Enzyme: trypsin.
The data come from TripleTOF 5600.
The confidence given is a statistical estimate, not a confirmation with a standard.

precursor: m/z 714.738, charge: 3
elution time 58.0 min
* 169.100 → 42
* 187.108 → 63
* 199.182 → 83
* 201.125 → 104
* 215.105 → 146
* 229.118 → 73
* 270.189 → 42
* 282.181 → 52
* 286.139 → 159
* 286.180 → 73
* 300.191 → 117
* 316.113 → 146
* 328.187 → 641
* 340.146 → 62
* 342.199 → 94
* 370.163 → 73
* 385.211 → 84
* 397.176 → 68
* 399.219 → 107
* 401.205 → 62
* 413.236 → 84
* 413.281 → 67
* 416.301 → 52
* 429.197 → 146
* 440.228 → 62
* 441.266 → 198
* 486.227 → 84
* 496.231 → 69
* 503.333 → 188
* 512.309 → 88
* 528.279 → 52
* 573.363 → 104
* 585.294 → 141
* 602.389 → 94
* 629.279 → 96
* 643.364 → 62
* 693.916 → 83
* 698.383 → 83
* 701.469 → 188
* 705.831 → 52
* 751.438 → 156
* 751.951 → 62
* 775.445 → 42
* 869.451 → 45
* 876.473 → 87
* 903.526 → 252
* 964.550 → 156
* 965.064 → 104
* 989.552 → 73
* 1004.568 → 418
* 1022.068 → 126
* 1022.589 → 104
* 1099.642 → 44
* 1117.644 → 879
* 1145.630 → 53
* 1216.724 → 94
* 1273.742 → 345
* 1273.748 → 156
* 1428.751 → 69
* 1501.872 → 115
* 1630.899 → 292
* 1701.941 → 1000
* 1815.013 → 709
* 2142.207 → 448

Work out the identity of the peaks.
187.11 a2 | 201.13 internal SL | 215.11 b2 | 229.12 internal DI | 286.14 internal DLG | 300.19 a3 | 316.11 internal AED | 328.19 b3 | 385.21 internal DLGV | 401.21 internal SDVV | 416.30 y3 | 429.20 internal IAED | 441.27 b4 | 503.33 y4 | 512.31 b5 | 602.39 y5 | 693.92 y13++ | 701.47 y6 | 751.44 y14++ | 869.45 b8 | 903.53 y8 | 964.55 y18++ | 989.55 b19-H2O++ | 1004.57 y9 | 1022.07 y19++ | 1099.64 y10-H2O | 1117.64 y10 | 1216.72 y11 | 1273.75 y12 | 1501.87 y14 | 1630.90 y15 | 1701.94 y16 | 1815.01 y17 | 2142.21 precursor

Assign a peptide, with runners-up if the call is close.
VDIIAEDLGVITSDVVSLRK - firm

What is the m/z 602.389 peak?
m/z: 602.389 | Ion: y5 | Description: the last 5 residues (VSLRK), charge 1+

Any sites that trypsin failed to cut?
1 (after R19).

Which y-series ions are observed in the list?
y3, y4, y5, y6, y8, y9, y10, y11, y12, y13, y14, y15, y16, y17, y18 and y19.